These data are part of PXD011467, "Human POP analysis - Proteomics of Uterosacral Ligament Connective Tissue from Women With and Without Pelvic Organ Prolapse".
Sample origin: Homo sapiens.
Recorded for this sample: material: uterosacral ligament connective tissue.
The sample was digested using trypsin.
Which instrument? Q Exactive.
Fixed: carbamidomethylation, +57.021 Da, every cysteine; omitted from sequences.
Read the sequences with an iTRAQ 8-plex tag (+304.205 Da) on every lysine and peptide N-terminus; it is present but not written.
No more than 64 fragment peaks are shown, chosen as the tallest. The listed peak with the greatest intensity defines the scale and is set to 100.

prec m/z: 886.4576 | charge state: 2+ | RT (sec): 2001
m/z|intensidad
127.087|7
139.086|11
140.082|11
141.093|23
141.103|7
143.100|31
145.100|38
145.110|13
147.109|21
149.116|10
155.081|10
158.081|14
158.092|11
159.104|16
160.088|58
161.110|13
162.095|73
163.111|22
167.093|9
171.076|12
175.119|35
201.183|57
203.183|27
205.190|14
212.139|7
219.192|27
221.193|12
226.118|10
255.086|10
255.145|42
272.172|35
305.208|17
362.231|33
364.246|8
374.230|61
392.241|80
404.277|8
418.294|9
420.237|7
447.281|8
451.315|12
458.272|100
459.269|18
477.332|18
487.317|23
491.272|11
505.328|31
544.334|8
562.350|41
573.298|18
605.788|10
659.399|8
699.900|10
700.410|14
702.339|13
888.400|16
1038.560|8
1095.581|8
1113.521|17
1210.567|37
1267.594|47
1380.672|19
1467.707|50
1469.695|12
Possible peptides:
1. SLGPPQGEEDSVPR [confident]
Mods: only the fixed ones | Error: -2.7 ppm | Intensity explained: 44% | Cleavages seen: 10 of 13
Peak assignments: 127.09 internal GP-CO | 155.08 internal GP | 158.09 y1-NH3 | 175.12 y1 | 226.12 internal PQ | 255.15 y2-NH3 | 272.17 y2 | 364.25 a1 | 392.24 b1 | 458.27 y4 | 477.33 a2 | 487.32 b2-H2O | 505.33 b2 | 544.33 b3-H2O | 562.35 b3 | 573.30 y5 | 605.79 y11^2 | 659.40 b4 | 702.34 y6 | 888.40 y8 | 1113.52 y10 | 1210.57 y11 | 1267.59 y12 | 1380.67 y13